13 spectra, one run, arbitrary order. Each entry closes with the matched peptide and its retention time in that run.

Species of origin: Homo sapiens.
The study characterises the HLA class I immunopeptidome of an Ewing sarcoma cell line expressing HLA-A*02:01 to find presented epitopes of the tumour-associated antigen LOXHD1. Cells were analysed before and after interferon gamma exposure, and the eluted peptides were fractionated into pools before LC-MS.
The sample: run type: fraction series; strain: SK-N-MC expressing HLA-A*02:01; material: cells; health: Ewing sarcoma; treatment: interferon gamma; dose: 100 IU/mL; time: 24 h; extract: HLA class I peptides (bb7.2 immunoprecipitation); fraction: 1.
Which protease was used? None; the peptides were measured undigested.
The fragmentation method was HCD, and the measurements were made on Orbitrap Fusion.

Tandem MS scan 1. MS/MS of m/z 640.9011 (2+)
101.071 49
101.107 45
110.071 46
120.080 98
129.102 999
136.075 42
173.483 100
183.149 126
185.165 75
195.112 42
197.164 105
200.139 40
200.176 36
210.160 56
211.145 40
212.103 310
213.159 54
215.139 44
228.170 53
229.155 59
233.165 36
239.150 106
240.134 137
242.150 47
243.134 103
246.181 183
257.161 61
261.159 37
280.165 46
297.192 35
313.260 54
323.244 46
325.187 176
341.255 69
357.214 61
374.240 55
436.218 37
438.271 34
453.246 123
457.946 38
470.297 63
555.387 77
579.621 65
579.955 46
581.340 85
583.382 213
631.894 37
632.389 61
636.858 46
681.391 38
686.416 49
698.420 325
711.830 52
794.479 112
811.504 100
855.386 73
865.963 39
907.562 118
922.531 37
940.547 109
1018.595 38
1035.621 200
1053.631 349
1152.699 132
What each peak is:
101.071 imm. Q
101.107 a1
185.165 internal VI-CO
200.176 a2
210.160 b2-H2O
211.145 b2-NH3
212.103 internal PN
213.159 internal VI
215.139 internal IE-CO
228.170 b2
229.155 y2-NH3
242.150 internal IQ
243.134 internal IE
246.181 y2
257.161 internal QK
313.260 a3
323.244 b3-H2O
325.187 internal LPN
341.255 b3
357.214 y3-NH3
374.240 y3
438.271 internal LPNI
453.246 internal PNIQ
470.297 b4
555.387 a5
581.340 internal PNIQK
583.382 b5
631.894 precursor-H2O²⁺
632.389 precursor-NH3²⁺
681.391 y6-NH3
698.420 y6
794.479 b7
811.504 y7
907.562 b8
922.531 y8-H2O
940.547 y8
1018.595 b9-NH3
1035.621 b9
1053.631 y9
1152.699 y10
What it could be: {"KVIELPNIQKV": 0.99}
tR = 59.1 min

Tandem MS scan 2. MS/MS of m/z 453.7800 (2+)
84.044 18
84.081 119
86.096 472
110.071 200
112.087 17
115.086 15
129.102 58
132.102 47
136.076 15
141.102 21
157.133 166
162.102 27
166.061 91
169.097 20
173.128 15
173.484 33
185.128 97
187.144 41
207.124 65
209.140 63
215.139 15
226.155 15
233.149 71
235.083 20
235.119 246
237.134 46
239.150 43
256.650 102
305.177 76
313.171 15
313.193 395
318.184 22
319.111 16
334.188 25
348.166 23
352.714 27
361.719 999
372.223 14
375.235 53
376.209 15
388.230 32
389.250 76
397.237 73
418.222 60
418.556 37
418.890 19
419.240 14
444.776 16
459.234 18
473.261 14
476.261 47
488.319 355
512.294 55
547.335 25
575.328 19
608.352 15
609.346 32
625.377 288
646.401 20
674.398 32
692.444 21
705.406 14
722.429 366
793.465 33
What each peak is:
86.096 imm. L/I
110.071 imm. H
112.087 imm. R-NH3
132.102 y1
141.102 internal AP-CO
157.133 a2
169.097 internal AP
185.128 b2
207.124 internal PH-CO
209.140 internal HV-CO
215.139 y2-H2O
233.149 y2
235.119 internal PH
237.134 internal HV
313.193 y5²⁺
334.188 internal PHV
352.714 y6-H2O²⁺
361.719 y6²⁺
372.223 y3-NH3
388.230 b7²⁺
389.250 y3
397.237 y7²⁺
419.240 b4
444.776 precursor-H2O²⁺
488.319 y4
608.352 y5-NH3
625.377 y5
705.406 y6-NH3
722.429 y6
793.465 y7
What it could be: {"LAPHVRTL": 0.99}
tR = 51.4 min

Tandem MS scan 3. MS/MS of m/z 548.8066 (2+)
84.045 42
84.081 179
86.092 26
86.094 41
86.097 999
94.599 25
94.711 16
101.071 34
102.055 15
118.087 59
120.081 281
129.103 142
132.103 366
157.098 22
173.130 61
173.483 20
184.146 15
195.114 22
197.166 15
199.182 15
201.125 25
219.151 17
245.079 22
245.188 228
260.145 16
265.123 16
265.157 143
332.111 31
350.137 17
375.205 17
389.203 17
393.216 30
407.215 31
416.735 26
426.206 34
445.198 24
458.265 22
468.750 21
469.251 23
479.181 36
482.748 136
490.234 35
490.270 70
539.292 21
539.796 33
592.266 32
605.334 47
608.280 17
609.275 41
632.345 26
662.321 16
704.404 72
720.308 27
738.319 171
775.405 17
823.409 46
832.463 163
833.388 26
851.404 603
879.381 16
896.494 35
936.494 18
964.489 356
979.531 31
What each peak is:
84.045 imm. E-H2O
84.081 imm. K-NH3
86.097 imm. L/I
101.071 imm. Q
102.055 imm. E
118.087 y1
120.081 imm. F
173.130 a2
201.125 b2
265.157 y2
375.205 y3-H2O
393.216 y3
416.735 b7²⁺
458.265 b4
490.270 b8²⁺
605.334 b5
704.404 b6
832.463 b7
896.494 y7
979.531 b8
What it could be: {"SLKEFVQFV": 0.99}
Looks chimeric with: KMFSDEILL [z=2] - y1 132.103, y2 245.188, b2 260.145, b3 407.215, b5 609.275, b6 738.319, b7 851.404, b8 964.489
tR = 83.3 min

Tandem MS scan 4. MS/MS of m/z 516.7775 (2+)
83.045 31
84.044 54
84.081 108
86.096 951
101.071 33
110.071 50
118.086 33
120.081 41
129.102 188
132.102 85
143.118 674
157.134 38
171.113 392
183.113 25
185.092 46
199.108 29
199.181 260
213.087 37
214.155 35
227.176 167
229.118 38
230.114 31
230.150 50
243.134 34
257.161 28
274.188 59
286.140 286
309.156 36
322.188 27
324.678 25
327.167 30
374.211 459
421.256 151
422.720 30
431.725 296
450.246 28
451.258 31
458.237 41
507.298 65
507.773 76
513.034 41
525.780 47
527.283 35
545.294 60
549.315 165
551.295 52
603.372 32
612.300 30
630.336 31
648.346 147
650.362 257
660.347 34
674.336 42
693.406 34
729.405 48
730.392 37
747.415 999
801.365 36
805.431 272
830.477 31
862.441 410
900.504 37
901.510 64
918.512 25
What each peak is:
84.044 imm. Q-NH3
86.096 imm. L/I
101.071 imm. Q
118.086 y1
120.081 imm. F
143.118 a2
171.113 b2
185.092 internal DP-CO
199.108 internal PT
213.087 internal DP
229.118 internal LD
230.114 internal TQ
257.161 y2-NH3
274.188 y2
286.140 b3
309.156 internal PTQ-H2O
327.167 internal PTQ
374.211 y6²⁺
421.256 y3
422.720 y7-H2O²⁺
431.725 y7²⁺
458.237 b8²⁺
507.773 precursor-H2O²⁺
549.315 y4
612.300 b6
630.336 internal PTQFR
650.362 y5
729.405 y6-H2O
730.392 y6-NH3
747.415 y6
862.441 y7
What it could be: {"GLDPTQFRV": 0.99}
tR = 68.3 min

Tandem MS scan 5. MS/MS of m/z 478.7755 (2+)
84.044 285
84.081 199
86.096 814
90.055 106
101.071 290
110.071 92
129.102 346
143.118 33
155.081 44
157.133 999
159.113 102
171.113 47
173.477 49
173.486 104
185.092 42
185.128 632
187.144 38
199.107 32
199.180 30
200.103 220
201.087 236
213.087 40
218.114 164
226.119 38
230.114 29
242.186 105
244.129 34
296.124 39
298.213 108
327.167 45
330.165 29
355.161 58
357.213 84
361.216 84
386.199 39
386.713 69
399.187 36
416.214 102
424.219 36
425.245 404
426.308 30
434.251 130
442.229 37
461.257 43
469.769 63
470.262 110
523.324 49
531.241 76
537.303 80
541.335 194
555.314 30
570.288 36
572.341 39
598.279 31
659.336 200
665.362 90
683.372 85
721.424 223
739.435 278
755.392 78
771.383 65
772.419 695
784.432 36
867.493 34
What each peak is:
84.044 imm. Q-NH3
84.081 imm. K-NH3
86.096 imm. L/I
90.055 y1
101.071 imm. Q
157.133 a2
171.113 internal PT-CO
185.092 internal DP-CO
185.128 b2
199.107 internal PT
200.103 y2-H2O
201.087 y2-NH3
213.087 internal DP
218.114 y2
230.114 internal TQ
242.186 internal LK
244.129 internal KD
298.213 b3
327.167 internal PTQ
357.213 internal LKD
361.216 b7-H2O²⁺
386.713 y7²⁺
399.187 y4-NH3
416.214 y4
425.245 b8-H2O²⁺
426.308 b4
434.251 b8²⁺
442.229 internal KDPT
469.769 precursor-H2O²⁺
470.262 precursor-NH3²⁺
523.324 b5-H2O
531.241 y5
541.335 b5
659.336 y6
721.424 b7-H2O
739.435 b7
755.392 y7-NH3
772.419 y7
867.493 b8
What it could be: {"ALLKDPTQA": 0.99}
tR = 39.9 min

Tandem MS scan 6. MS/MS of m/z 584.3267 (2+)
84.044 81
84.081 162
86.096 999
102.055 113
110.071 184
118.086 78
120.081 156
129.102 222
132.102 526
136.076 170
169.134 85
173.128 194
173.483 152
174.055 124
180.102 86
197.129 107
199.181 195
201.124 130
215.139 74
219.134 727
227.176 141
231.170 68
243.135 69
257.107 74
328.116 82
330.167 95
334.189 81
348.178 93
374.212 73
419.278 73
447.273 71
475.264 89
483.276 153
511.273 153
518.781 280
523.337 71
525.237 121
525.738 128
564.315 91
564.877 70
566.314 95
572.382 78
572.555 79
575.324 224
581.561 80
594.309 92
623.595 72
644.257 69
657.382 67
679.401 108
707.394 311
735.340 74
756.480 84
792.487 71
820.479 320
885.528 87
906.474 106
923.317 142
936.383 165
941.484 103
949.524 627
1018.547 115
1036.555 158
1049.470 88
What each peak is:
84.044 imm. E-H2O
86.096 imm. L/I
102.055 imm. E
110.071 imm. H
132.102 y1
169.134 internal PV-CO
197.129 internal PV
199.181 a2
201.124 y2-H2O
215.139 internal LE-CO
219.134 y2
227.176 b2
243.135 internal LE
330.167 y3-H2O
334.189 internal HPV
348.178 y3
374.212 b3
447.273 b4-CH4SO
475.264 b8²⁺
483.276 a4
511.273 b4
518.781 b9²⁺
575.324 precursor-H2O²⁺
657.382 y6
679.401 a6
707.394 b6
756.480 b7-CH4SO
792.487 a7
820.479 b7
885.528 b8-CH4SO
941.484 y8
949.524 b8
1018.547 b9-H2O
1036.555 b9
What it could be: {"LLM(ox)HPVLESL": 0.99}
tR = 70.8 min

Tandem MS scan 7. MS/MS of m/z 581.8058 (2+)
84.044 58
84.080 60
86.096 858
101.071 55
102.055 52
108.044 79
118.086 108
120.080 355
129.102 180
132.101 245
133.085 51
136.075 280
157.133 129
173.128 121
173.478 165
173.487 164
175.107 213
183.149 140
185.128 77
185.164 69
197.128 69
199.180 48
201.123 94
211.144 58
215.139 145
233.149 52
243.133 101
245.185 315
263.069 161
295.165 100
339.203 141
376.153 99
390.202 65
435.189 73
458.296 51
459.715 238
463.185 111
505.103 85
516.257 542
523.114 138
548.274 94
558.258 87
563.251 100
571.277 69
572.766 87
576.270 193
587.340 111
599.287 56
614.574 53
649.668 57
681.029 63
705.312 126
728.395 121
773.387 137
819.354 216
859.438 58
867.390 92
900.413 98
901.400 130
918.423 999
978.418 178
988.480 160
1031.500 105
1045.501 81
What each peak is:
84.044 imm. E-H2O
86.096 imm. L/I
102.055 imm. E
132.101 y1
173.128 a2
201.123 b2
245.185 y2
263.069 internal M(ox)D
376.153 internal LM(ox)D
458.296 y4
463.185 b4
548.274 a5
558.258 b5-H2O
576.270 b5
587.340 y5
705.312 b6
819.354 b7
900.413 b8-H2O
901.400 b8-NH3
918.423 b8
1031.500 b9
What it could be: {"SLM(ox)DIENVIL": 0.99}
Looks chimeric with: ELFPIQMEGV [z=2] - y1 118.086, y2 175.107, b2 243.133, b3 390.202, y4 435.189, y5 563.251, b6 728.395, y7 773.387, b7 859.438, b8 988.480, b9 1045.501
tR = 102.6 min

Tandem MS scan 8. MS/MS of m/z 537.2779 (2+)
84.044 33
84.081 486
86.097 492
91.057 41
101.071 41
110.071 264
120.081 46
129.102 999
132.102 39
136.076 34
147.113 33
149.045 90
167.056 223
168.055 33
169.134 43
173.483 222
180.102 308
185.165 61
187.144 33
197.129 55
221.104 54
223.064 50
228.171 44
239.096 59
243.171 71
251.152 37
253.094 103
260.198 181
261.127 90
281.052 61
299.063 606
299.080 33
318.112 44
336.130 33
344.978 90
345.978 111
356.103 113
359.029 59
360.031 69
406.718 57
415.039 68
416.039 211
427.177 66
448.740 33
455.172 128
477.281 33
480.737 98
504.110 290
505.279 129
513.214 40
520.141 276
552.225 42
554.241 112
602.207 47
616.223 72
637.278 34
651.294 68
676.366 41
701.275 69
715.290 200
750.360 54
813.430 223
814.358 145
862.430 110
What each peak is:
84.081 imm. K-NH3
86.097 imm. L/I
110.071 imm. H
132.102 y1
197.129 b2-CH4SO
243.171 y2-NH3
260.198 y2
261.127 b2
318.112 internal DCV
356.103 internal HDC
448.740 y8-CH4SO²⁺
455.172 internal HDCV
480.737 y8²⁺
505.279 precursor-CH4SO²⁺
513.214 b4
552.225 b5-CH4SO
616.223 b5
651.294 b6-CH4SO
676.366 y6
715.290 b6
750.360 b7-CH4SO
813.430 y7
814.358 b7
What it could be: {"IM(ox)HDCVVKL": 0.99}
tR = 43.0 min

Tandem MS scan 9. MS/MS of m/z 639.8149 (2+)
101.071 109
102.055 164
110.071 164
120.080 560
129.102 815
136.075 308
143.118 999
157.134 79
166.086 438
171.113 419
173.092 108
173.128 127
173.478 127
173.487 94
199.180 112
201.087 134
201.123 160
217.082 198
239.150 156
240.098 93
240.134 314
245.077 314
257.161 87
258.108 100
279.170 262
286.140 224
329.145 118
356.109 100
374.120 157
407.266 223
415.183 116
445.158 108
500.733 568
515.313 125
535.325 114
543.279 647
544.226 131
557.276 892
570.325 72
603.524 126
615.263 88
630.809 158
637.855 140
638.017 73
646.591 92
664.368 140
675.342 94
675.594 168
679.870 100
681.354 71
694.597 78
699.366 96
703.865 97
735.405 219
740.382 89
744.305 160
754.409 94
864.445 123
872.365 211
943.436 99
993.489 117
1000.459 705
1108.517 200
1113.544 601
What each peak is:
101.071 imm. Q
102.055 imm. E
120.080 imm. F
143.118 a2
166.086 y1
171.113 b2
173.092 internal EA-CO
201.087 internal EA
217.082 internal DE-CO
240.098 internal EQ-H2O
245.077 internal DE
257.161 internal QK
258.108 internal EQ
279.170 y2
286.140 b3
329.145 internal AEQ
356.109 internal DEE-H2O
374.120 internal DEE
407.266 y3
415.183 b4
445.158 internal DEEA
500.733 b9²⁺
535.325 y4
544.226 b5
557.276 b10²⁺
615.263 b6
630.809 precursor-H2O²⁺
664.368 y5
735.405 y6
744.305 b7
864.445 y7
872.365 b8
993.489 y8
1000.459 b9
1108.517 y9
1113.544 b10
What it could be: {"GLDEEAEQKLF": 0.99}
tR = 67.0 min

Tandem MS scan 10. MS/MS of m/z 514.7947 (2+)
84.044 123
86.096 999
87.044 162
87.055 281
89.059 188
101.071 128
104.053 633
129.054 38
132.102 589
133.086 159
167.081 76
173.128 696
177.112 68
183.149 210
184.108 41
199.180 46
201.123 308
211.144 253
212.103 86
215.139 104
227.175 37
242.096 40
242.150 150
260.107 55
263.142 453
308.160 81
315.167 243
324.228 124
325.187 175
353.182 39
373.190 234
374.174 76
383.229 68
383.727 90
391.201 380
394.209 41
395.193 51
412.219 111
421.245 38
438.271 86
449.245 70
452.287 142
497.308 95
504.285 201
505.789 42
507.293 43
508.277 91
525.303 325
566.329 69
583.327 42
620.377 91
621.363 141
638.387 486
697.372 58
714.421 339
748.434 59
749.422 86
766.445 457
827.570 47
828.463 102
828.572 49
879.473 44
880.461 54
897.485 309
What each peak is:
84.044 imm. Q-NH3
86.096 imm. L/I
87.055 imm. N
101.071 imm. Q
104.053 imm. M
132.102 y1
173.128 a2
183.149 internal PL-CO
184.108 internal NP-CO
199.180 internal LI-CO
201.123 b2
211.144 internal PL
212.103 internal NP
227.175 internal LI
242.150 internal IQ
260.107 internal QM
263.142 y2
315.167 b3
324.228 internal PLI
325.187 internal LNP
373.190 y3-H2O
374.174 y3-NH3
391.201 y3
394.209 b4-H2O
395.193 b4-NH3
412.219 b4
438.271 internal LNPL
452.287 internal PLIQ
497.308 a5
504.285 y4
505.789 precursor-H2O²⁺
507.293 b5-H2O
508.277 b5-NH3
525.303 b5
583.327 internal PLIQM
620.377 b6-H2O
621.363 b6-NH3
638.387 b6
714.421 y6
748.434 b7-H2O
749.422 b7-NH3
766.445 b7
828.463 y7
879.473 b8-H2O
880.461 b8-NH3
897.485 b8
What it could be: {"SLNPLIQML": 0.99}
tR = 109.1 min

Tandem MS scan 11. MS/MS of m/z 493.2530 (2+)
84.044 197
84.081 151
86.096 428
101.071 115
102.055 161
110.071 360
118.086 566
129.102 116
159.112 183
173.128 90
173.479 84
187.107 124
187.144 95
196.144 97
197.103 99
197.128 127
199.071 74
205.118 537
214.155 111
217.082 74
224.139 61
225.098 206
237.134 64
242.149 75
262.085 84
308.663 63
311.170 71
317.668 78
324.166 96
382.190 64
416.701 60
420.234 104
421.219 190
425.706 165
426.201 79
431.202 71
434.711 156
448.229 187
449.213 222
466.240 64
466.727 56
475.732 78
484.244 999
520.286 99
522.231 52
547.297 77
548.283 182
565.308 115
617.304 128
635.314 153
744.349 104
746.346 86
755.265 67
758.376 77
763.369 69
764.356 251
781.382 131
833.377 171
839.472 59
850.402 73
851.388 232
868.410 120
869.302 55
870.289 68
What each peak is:
84.044 imm. E-H2O
86.096 imm. L/I
101.071 a1
102.055 imm. E
110.071 imm. H
118.086 y1
187.107 y2-H2O
197.103 internal SH-CO
199.071 internal SE-H2O
205.118 y2
214.155 a2
217.082 internal SE
224.139 b2-H2O
225.098 internal SH
237.134 internal HV
242.149 b2
311.170 b3-H2O
317.668 b6-H2O²⁺
324.166 internal SHV
382.190 b7-H2O²⁺
425.706 b8-H2O²⁺
426.201 b8-NH3²⁺
434.711 b8²⁺
448.229 b4-H2O
449.213 b4-NH3
466.240 b4
484.244 precursor-H2O²⁺
547.297 b5-H2O
548.283 b5-NH3
565.308 b5
635.314 b6-NH3
744.349 y7
763.369 b7-H2O
764.356 b7-NH3
781.382 b7
850.402 b8-H2O
851.388 b8-NH3
868.410 b8
What it could be: {"QLSHVSESV": 0.99}
tR = 31.3 min

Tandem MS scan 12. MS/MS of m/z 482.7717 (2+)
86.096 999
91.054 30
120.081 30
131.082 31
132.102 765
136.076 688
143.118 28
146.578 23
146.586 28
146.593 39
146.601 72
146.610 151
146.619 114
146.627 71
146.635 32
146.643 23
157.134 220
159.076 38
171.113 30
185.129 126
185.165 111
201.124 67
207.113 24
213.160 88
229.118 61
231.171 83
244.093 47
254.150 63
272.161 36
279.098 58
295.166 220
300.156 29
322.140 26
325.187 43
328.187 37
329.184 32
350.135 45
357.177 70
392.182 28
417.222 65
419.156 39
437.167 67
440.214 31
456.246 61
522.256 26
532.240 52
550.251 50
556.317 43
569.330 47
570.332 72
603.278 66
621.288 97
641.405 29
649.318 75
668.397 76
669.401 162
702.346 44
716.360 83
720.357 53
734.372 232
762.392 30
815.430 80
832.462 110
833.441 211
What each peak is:
86.096 imm. L/I
131.082 internal SA-CO
132.102 y1
136.076 imm. Y
157.134 a2
159.076 internal SA
185.129 b2
201.124 internal LS
213.160 y2-H2O
229.118 internal DL
231.171 y2
254.150 b3-H2O
272.161 b3
279.098 internal YD
322.140 internal SAY
325.187 b4-H2O
328.187 internal DLV
350.135 internal AYD
392.182 internal YDL
437.167 internal SAYD
603.278 b6-H2O
621.288 b6
716.360 b7-H2O
734.372 b7
815.430 b8-H2O
833.441 b8
What it could be: {"ALSAYDLVL": 0.99}
tR = 98.8 min

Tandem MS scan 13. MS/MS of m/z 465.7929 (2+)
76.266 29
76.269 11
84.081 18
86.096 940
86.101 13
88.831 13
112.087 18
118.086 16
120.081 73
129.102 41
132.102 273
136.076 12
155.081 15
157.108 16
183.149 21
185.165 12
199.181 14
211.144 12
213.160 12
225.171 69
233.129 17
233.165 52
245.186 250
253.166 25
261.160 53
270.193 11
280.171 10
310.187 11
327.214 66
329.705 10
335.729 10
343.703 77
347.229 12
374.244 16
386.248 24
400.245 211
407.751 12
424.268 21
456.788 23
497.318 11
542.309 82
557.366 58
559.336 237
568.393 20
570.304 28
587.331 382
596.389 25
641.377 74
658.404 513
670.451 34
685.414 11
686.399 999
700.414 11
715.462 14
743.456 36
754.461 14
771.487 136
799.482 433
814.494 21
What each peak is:
86.096 imm. L/I
112.087 imm. R-NH3
132.102 y1
136.076 imm. Y
155.081 internal GP
185.165 internal VL-CO
213.160 internal VL
245.186 y2
253.166 b2-NH3
270.193 b2
310.187 b3-NH3
327.214 b3
343.703 b6²⁺
400.245 b7²⁺
424.268 b4
456.788 precursor-H2O²⁺
559.336 a5
570.304 b5-NH3
587.331 b5
658.404 a6
686.399 b6
771.487 a7
799.482 b7
What it could be: {"RLGPYVLL": 0.98}
tR = 79.8 min